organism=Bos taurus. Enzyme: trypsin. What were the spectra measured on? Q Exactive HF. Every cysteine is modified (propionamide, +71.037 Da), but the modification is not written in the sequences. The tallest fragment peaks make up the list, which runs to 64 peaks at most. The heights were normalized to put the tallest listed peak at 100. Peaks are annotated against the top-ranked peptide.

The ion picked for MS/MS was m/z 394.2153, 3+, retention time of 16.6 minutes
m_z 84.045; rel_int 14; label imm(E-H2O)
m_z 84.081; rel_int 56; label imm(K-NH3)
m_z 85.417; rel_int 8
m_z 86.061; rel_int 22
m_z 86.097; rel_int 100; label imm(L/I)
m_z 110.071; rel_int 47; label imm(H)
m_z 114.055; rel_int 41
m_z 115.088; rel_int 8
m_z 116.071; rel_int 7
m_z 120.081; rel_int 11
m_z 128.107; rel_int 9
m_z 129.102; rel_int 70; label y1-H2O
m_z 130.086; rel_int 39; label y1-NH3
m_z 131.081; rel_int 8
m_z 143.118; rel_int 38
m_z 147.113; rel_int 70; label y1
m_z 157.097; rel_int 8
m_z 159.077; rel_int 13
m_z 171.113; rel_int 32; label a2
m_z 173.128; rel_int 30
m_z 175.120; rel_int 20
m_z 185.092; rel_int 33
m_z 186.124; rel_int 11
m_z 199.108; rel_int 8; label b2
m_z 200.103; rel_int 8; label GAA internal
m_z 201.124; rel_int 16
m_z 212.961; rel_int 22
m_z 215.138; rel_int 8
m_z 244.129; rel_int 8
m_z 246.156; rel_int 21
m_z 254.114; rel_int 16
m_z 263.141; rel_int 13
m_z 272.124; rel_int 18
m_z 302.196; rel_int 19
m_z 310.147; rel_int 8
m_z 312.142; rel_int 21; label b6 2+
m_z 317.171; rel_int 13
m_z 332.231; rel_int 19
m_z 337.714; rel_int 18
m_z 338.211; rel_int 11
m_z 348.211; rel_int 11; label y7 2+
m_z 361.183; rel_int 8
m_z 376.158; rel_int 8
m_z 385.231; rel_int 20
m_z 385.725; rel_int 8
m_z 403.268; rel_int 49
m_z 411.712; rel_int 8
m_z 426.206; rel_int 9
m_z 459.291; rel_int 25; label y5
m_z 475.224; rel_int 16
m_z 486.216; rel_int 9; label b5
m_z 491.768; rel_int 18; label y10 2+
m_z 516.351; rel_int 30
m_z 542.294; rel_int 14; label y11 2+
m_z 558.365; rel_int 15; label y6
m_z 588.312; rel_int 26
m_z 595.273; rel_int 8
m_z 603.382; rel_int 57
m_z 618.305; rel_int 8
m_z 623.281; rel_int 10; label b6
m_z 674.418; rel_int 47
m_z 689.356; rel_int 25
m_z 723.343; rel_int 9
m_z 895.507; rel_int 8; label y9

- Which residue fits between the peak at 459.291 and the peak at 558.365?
  The gap comes to 99.074. The residue that fits is valine (V), residue mass 99.068.

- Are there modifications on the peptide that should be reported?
  No, none.

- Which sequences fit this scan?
  PTSAEHVGAALK [confident]